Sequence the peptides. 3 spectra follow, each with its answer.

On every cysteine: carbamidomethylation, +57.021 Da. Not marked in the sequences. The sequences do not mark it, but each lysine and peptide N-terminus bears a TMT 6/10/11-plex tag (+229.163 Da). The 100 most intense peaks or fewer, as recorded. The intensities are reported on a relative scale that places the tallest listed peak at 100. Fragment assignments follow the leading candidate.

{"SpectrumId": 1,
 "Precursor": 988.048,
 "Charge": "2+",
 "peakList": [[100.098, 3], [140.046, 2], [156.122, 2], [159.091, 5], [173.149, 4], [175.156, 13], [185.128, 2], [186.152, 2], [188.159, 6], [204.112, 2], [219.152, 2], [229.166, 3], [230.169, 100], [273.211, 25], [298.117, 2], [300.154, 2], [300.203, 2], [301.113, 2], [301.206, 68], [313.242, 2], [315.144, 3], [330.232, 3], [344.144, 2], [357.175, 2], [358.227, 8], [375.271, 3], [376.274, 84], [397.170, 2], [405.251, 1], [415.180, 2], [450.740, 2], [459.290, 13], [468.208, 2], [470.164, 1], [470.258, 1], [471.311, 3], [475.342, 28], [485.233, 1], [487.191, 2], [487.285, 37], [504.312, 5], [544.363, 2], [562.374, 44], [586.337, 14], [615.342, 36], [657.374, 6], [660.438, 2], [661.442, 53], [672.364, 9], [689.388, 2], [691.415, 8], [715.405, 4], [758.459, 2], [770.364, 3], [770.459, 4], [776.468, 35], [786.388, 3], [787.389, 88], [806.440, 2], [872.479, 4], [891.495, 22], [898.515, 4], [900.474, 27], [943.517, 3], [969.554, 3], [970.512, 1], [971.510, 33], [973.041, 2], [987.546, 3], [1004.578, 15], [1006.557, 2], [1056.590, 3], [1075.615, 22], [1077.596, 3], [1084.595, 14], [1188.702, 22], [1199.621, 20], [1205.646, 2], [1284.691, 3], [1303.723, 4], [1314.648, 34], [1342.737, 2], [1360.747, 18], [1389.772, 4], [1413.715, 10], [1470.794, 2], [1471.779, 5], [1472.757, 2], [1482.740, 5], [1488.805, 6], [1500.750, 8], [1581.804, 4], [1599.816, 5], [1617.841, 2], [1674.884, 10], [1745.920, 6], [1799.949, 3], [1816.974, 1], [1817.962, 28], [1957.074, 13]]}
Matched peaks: immonium W (159.091), internal-IA (185.128), tag ion (230.169), a1 (273.211), internal-DIA (300.154), internal-QGD (301.113), b1 (301.206), internal-WQ (315.144), internal-IDD (344.144), internal-GDIA (357.175), y1 (376.274), internal-AIDD (415.180), a2 (459.290), y2 (475.342), internal-WQGD (487.191), b2 (487.285), y3-H2O (544.363), y3 (562.374), y9-NH3^2 (586.337), b3 (615.342), y4 (661.442), b4 (672.364), y5-H2O (758.459), b5-NH3 (770.364), y5 (776.468), b5 (787.389), a6 (872.479), y6 (891.495), b6 (900.474), a7 (943.517), b7 (971.510), y7 (1004.578), y8 (1075.615), b8 (1084.595), y9 (1188.702), b9 (1199.621), y10 (1303.723), b10 (1314.648), y11-H2O (1342.737), y11 (1360.747), b11 (1413.715), y12-H2O (1470.794), y12-NH3 (1471.779), a12 (1472.757), b12-H2O (1482.740), y12 (1488.805), b12 (1500.750), b13-H2O (1581.804), b13 (1599.816), y13 (1674.884)
Peptide call: AWQGDIAIDDVSVK [very high]

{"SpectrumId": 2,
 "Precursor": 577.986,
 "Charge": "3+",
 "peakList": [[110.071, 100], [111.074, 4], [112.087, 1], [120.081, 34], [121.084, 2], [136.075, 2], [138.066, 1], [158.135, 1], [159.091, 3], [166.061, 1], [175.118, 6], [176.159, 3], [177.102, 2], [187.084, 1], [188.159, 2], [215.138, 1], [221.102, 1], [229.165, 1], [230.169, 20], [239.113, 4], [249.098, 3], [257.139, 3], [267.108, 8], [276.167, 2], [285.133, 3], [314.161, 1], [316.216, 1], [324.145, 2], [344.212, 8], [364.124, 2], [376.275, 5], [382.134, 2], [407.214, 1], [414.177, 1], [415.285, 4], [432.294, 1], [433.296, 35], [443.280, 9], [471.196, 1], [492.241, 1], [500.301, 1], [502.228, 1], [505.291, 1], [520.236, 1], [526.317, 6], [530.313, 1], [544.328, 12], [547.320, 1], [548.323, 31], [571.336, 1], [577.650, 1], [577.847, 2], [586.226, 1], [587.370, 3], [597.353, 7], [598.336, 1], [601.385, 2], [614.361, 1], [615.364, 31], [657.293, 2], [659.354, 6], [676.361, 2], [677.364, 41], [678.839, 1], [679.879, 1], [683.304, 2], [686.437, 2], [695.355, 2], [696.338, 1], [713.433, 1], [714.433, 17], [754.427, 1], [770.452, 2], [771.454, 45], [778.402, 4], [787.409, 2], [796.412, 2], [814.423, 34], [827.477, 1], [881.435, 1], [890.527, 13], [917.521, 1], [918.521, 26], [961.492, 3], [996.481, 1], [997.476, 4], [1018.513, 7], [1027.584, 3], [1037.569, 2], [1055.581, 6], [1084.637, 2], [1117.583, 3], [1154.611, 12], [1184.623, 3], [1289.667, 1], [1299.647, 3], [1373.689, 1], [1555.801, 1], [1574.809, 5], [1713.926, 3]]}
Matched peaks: immonium H (110.071), immonium H iso1 (111.074), immonium F (120.081), immonium F iso1 (121.084), tag ion (230.169), internal-HE-CO (239.113), internal-HE-H2O (249.098), internal-FH-CO (257.139), internal-HE (267.108), internal-FH (285.133), a1 (316.216), b1 (344.212), internal-HED-H2O (364.124), y1 (376.275), internal-HED (382.134), internal-FHE (414.177), a2 (415.285), y2 (433.296), b2 (443.280), internal-GFHE (471.196), b3-H2O (526.317), y3-H2O (530.313), b3 (544.328), y3 (548.323), a4 (587.370), b4-H2O (597.353), b4-NH3 (598.336), b4 (615.364), y4-H2O (659.354), y4 (677.364), b11^2 (678.839), a5 (686.437), b5 (714.433), b6-NH3 (754.427), b6 (771.454), y5-H2O (796.412), y5 (814.423), a7 (890.527), b7 (918.521), y6 (961.492), y7 (1018.513), a8 (1027.584), b8-H2O (1037.569), b8 (1055.581), y8 (1117.583), b9 (1184.623), y10 (1289.667), b10 (1299.647)
Peptide call: NVTAVGFHEDGK [very high]

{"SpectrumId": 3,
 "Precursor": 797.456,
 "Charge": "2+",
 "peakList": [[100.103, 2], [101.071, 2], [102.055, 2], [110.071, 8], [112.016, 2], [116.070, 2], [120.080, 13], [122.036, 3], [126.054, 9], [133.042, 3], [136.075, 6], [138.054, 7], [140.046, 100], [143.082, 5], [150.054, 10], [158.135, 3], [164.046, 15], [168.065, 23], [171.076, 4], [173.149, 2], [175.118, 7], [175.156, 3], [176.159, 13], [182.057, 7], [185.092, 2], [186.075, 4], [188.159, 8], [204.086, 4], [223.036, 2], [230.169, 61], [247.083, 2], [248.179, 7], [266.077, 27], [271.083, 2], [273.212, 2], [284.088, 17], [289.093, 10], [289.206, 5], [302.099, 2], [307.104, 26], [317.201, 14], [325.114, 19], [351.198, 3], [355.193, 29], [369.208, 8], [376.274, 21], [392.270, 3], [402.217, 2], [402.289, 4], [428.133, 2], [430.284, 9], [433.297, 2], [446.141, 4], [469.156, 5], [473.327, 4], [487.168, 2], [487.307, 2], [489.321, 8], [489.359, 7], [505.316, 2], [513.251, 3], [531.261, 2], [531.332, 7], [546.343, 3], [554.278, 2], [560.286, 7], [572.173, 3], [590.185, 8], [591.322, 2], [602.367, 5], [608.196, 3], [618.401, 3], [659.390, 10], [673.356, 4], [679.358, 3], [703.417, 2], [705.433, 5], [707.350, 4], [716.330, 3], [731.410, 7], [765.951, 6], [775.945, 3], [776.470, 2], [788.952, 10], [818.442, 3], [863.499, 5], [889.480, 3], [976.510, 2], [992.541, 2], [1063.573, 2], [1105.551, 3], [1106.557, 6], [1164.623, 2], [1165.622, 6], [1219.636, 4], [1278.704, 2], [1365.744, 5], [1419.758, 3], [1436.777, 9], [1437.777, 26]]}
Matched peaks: immonium E (102.055), tag ion (230.169), a1 (289.206), b1 (317.201), y1 (376.274), a2 (402.289), b2 (430.284), y2 (489.359), b3 (531.332), b4 (602.367), y3 (618.401), a5 (703.417), y4 (705.433), b5 (731.410), y5 (776.470), b6 (818.442), y6 (863.499), b7 (889.480), b8 (976.510), y7 (992.541), y8 (1063.573), b9 (1105.551), y9 (1164.623)
Peptide call: SLTAESASELK [very high]

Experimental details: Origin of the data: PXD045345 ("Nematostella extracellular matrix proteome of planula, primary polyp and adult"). This one is from Nematostella vectensis. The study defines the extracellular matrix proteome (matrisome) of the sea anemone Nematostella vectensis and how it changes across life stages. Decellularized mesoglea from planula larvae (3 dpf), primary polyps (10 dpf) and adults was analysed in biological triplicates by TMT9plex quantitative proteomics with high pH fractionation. Protease for the digest: trypsin. Instrument of acquisition: Q Exactive.